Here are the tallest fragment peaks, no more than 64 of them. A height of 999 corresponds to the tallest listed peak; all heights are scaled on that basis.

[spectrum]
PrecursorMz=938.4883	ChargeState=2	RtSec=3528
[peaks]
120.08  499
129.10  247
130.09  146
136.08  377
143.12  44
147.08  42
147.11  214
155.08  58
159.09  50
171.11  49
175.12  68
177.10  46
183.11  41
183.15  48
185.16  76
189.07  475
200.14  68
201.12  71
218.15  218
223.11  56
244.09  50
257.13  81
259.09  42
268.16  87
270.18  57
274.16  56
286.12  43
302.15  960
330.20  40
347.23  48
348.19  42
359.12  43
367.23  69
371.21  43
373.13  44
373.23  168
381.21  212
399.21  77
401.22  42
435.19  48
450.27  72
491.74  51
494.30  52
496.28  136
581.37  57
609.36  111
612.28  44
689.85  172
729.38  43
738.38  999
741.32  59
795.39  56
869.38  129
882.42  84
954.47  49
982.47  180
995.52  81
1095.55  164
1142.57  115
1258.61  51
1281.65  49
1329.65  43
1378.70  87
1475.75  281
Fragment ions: 147.11 y1 +K | 218.15 y2 +A | 381.21 y3 +Y | 494.30 y4 +L | 995.52 y8 | 1281.65 y11 +GTQ | 1378.70 y12 +P | 689.85 y12²⁺ | 1475.75 y13 +P | 738.38 y13²⁺ | 189.07 b2 +MG | 302.15 b3 +L | 401.22 b4 +V | 129.10 y1-H2O | 130.09 y1-NH3 | 200.14 y2-H2O | 201.12 y2-NH3 | 729.38 y13-H2O²⁺ | 274.16 a3 | 373.23 a4 | 143.12 internal-GL-CO | 155.08 internal-PG | 171.11 internal-GL | 270.18 internal-GLV | 348.19 internal-LYA | 367.23 internal-GLVP | 612.28 internal-PPGTQM | 136.08 immonium Y
ID: MGLVPPGTQMEQLLYAK
Confidence: 0.99
Modified residues: none
Chemical formula: C84H138N20O24S2
Calculated mass: 1874.9634 Da
Precursor error: -0.7 ppm
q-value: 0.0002
From protein: Sideroflexin-2 (Sfxn2, Q925N2)
Organism: Mus musculus
Residues the ladder does not order: M1-G2, G7-Q9, M10-L13

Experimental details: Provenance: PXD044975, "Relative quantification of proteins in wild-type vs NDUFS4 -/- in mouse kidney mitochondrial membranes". In terms of species, the sample is from Mus musculus. Conditions of this sample: material: kidney mitochondrial membranes; genotype: Ndufs4 knockout (-/-); health: Leigh syndrome model; time: age 4-5 weeks. Proteolytic enzyme: trypsin. Recorded with HCD fragmentation (instrument: Q Exactive HF).